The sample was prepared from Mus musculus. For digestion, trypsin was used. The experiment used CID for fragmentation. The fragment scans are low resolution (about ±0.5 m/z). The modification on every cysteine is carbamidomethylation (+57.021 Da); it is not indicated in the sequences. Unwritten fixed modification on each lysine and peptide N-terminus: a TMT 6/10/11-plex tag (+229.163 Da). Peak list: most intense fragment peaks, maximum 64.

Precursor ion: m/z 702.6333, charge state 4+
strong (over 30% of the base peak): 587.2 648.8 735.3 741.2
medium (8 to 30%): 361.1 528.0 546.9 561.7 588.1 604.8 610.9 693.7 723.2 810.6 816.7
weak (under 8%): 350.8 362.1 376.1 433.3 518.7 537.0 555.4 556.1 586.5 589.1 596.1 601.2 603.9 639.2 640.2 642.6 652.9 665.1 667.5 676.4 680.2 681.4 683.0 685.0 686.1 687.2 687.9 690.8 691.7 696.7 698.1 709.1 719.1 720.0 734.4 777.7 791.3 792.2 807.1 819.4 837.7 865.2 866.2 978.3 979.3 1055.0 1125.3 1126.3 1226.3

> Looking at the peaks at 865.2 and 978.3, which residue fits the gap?
That is a gap of 113.1, so it matches leucine or isoleucine (L/I) (residue mass 113.1).

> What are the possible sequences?
KIPLLCNFHTFLYDPEWR
Probability correct: 95%
Other candidates: n/a

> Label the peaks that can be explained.
361.1 y2, 362.1 y2 iso1, 528.0 b9+++, 561.7 b10+++, 587.2 y4, 588.1 y4 iso1, 604.8 y9-H2O++ or b11-H2O+++, 610.9 b11+++, 723.2 b8++, 741.2 y17+++ or b14+++, 791.3 b9++, 816.7 b16+++, 865.2 y6, 866.2 y6 iso1, 978.3 y7, 979.3 y7 iso1, 1125.3 y8, 1126.3 y8 iso1

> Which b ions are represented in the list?
b8, b9, b10, b11 and b16.